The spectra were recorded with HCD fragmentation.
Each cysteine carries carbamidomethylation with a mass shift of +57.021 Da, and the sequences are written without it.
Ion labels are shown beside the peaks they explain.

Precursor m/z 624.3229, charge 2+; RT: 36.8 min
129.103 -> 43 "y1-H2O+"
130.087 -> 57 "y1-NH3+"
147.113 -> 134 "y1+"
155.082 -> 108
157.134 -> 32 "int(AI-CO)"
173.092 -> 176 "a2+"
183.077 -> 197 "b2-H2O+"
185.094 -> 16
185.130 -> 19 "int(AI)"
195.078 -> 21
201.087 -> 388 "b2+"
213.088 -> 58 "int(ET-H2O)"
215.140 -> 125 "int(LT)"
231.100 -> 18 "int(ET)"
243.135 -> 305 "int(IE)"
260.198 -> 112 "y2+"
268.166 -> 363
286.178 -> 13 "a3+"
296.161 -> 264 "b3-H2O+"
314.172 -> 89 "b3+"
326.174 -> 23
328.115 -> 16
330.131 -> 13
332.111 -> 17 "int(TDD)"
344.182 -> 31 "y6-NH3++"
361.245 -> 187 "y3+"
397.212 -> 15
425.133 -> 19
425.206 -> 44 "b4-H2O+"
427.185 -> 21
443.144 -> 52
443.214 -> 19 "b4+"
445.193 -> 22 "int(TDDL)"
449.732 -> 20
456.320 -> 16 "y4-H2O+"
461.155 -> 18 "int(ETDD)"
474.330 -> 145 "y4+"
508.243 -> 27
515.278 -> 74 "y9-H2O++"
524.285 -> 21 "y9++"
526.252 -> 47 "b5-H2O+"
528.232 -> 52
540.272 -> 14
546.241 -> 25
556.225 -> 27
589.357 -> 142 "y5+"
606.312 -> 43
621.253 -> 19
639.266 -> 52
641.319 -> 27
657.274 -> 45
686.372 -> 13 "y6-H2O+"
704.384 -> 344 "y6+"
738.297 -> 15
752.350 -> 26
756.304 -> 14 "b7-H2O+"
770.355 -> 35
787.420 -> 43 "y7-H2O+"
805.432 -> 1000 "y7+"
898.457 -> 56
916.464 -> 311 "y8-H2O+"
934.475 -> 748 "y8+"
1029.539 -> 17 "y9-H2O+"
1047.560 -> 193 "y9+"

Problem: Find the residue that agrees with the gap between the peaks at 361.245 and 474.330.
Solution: Between the peaks lies a gap of 113.085, matching leucine or isoleucine (L/I), for which the residue mass is 113.084.

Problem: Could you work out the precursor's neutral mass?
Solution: Applying (m/z − 1.00728) × 2 yields 1246.631 Da.

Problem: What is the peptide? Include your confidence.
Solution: EAIETDDLTIK, confident, 99%

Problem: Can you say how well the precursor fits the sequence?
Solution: The error is +1.6 ppm, given a calculated m/z of 624.3219.

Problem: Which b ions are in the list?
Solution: b2, b3 and b4.

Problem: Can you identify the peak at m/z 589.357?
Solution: m/z 589.357 is identified as y5+, representing the last 5 residues (DLTIK), charge 1+.